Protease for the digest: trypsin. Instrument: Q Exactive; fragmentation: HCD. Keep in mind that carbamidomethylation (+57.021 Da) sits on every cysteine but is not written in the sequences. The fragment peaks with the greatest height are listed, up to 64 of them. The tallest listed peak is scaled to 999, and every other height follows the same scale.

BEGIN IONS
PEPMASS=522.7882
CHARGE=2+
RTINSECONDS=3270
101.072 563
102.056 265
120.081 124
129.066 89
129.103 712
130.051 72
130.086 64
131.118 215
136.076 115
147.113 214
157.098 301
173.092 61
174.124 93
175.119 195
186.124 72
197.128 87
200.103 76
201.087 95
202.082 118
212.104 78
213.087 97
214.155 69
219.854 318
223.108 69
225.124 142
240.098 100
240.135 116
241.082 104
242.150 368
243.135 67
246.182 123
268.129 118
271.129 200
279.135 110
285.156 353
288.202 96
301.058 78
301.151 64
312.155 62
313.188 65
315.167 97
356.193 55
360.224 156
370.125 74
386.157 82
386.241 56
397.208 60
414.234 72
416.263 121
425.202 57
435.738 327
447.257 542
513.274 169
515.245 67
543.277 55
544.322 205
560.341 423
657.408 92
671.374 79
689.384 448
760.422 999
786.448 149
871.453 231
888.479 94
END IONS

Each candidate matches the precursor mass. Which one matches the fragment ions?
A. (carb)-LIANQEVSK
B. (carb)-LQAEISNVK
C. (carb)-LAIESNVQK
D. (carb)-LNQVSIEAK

B, that is, (carb)-LQAEISNVK. How many b and y ions does each candidate match? 3 for A, 11 for B, 3 for C and 3 for D.

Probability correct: 0.90
Fragment assignments: y7 at 760.422, a1 at 129.103, Imm-Q at 101.072, y4 at 447.257, y6 at 689.384, y5 at 560.341, b2 at 285.156, y8-H2O^2+ at 435.738, b1 at 157.098, Imm-E at 102.056, y8-NH3 at 871.453, y1 at 147.113, y3 at 360.224, int. EI-H2O at 225.124, y2 at 246.182, int. SN at 202.082, b2-NH3 at 268.129, int. ISN at 315.167, int. AE at 201.087, y8 at 888.479, y6-H2O at 671.374, int. QA at 200.103, int. ISNV at 414.234, int. EI at 243.135, int. SNV at 301.151, y1-NH3 at 130.086, int. AE-CO at 173.092, b3 at 356.193